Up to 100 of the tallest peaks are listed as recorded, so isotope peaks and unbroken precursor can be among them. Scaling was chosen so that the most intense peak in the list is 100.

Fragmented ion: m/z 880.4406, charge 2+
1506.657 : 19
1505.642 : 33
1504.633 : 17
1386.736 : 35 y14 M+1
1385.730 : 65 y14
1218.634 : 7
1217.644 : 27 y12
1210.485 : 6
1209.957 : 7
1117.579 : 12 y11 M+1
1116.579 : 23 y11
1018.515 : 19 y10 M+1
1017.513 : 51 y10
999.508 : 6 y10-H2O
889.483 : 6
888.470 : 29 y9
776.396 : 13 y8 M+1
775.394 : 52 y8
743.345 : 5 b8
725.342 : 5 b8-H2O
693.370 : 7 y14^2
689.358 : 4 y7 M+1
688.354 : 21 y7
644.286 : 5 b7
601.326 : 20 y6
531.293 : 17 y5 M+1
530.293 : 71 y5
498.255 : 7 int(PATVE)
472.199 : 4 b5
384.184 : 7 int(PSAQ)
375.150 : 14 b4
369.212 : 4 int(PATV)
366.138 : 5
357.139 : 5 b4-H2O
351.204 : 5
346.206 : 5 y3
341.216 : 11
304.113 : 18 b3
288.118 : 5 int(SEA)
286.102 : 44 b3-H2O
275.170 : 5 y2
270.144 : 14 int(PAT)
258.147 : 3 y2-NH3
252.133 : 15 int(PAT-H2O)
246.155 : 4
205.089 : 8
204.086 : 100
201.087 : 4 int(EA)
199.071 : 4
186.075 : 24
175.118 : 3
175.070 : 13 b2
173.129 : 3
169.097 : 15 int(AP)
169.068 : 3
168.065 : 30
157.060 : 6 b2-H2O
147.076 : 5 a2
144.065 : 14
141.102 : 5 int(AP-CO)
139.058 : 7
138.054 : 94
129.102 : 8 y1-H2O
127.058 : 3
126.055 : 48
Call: SSEAPATVELSSAPSAQK, secure, 99%
Molecular formula: C73H122N20O30; Calculated mass: 1758.8636 Da; Precursor error: +1.7 ppm; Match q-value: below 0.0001; Protein match: Transcription factor E2F7 (E2F7, Q96AV8); Taxon: Homo sapiens; Precursor neutral mass: 1758.867 Da

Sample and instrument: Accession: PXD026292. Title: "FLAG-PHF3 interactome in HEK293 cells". Organism: Homo sapiens. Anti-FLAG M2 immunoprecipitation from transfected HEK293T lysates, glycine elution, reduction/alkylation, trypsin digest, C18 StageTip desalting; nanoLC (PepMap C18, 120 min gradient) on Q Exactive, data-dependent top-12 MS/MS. The sample: strain: HEK293T; material: cells (anti-FLAG immunoprecipitate); treatment: empty vector control; time: 48 h after transfection; extract: glycine eluate, trypsin digest. Cleaved with trypsin. Precursors were fragmented using HCD; instrument: Q Exactive.